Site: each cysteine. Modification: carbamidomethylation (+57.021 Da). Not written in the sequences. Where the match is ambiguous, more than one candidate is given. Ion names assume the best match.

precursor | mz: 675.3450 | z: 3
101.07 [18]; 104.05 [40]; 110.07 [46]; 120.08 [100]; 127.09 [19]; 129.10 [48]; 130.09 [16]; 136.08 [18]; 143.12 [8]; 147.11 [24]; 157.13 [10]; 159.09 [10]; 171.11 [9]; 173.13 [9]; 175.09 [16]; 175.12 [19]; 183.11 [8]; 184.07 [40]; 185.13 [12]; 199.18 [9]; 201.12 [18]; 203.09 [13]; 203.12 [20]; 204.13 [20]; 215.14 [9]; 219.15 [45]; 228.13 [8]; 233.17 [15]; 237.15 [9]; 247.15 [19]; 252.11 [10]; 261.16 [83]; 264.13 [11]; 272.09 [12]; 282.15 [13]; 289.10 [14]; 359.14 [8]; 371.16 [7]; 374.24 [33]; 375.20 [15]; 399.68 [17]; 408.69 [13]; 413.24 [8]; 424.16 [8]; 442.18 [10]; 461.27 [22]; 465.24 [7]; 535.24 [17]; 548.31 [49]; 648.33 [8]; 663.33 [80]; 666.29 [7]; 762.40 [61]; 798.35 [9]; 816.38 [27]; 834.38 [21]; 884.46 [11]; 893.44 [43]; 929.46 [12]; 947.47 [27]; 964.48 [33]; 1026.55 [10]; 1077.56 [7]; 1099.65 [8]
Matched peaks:
ion	m/z
y1	147.11
y2	204.13
y3	261.16
y4	374.24
y5	461.27
y6	548.31
y7	663.33
y8	762.40
y9	893.44
y10	964.48
y11	1077.56
b2	247.15
b3	375.20
b4	535.24
b7	834.38
b8	947.47
y1-H2O	129.10
y1-NH3	130.09
b7-H2O	816.38
b8-H2O	929.46
a2	219.15
internal IG-CO	143.12
internal LA-CO	157.13
internal IG	171.11
internal SI-CO	173.13
internal AM-CO	175.09
internal SI-H2O	183.11
internal LA	185.13
internal SI	201.12
internal AM	203.09
internal TL	215.14
internal VQ	228.13
internal QC	289.10
internal CPT	359.14
internal PTTL	413.24
imm. Q	101.07
imm. M	104.05
imm. F	120.08
Best hit: FVQCPTTLLAMVDSSIGGK
Est. probability: 0.99
Modified residues: only the fixed ones | Molecular formula: C88H146N22O28S2 | Error: +0.7 ppm | Share of listed intensity explained: 73% | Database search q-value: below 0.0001 | Protein match: Pentafunctional AROM polypeptide (aro-1, Q8X071) | Measured neutral mass: 2023.013 Da | Residues the ladder does not order: F1-V2, P5-T7

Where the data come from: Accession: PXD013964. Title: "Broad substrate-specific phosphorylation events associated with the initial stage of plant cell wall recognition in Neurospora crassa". In terms of species, the sample is from Neurospora crassa. The sample: strain: FGSC 2489; genotype: wild type; medium: Vogel's salts, pre-grown on 2% sucrose; treatment: D-xylose; dose: 2 mM; time: 2 minute. The protein sample was treated with trypsin for digestion. Mass spectrometer: Q Exactive.